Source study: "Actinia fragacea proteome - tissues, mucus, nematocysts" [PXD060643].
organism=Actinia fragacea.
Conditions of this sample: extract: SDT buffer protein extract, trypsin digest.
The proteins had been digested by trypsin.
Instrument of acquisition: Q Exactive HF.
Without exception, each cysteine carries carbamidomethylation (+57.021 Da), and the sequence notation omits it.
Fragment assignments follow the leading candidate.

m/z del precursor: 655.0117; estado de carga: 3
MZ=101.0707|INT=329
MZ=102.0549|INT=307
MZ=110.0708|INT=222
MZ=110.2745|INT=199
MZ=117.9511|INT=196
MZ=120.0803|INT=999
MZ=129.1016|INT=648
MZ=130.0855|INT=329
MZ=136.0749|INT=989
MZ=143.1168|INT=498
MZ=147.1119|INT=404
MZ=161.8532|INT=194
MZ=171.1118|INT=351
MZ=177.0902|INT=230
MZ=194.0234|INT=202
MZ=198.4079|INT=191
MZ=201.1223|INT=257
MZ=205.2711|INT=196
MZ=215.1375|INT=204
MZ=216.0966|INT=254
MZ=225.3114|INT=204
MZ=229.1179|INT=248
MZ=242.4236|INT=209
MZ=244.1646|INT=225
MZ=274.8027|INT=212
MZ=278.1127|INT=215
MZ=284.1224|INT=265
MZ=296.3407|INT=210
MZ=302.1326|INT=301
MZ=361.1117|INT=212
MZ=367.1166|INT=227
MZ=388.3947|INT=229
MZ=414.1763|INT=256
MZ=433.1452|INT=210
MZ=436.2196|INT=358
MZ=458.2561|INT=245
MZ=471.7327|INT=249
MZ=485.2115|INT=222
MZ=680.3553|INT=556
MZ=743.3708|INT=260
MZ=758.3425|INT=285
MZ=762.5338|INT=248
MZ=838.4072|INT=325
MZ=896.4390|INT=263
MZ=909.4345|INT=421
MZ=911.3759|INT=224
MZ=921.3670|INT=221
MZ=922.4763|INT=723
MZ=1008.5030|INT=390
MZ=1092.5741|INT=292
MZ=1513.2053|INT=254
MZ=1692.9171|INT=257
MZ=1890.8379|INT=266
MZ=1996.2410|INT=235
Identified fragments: 147.1119 is y1, 680.3553 is y5, 922.4763 is y7, 1092.5741 is y9, 458.2561 is b4, 743.3708 is b7, 436.2196 is b8^2, 471.7327 is b9^2, 129.1016 is y1-18, 130.0855 is y1-17, 414.1763 is internal-PGMQ, 485.2115 is internal-PGMQA, 101.0707 is Imm-Q, 102.0549 is Imm-E, 136.0749 is Imm-Y
Top hit: TDKLPGMQAVEIYEQIK
Confidence: strong
Molecular formula: C87H143N21O28S
Monoisotopic mass: 1962.0132 Da
Intensity explained: 37%
Bond coverage: 7 of 16
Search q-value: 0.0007
Precursor neutral mass: 1962.013 Da
Residues the ladder does not order: T1-L4, P5-M7, E11-I12, Y13-I16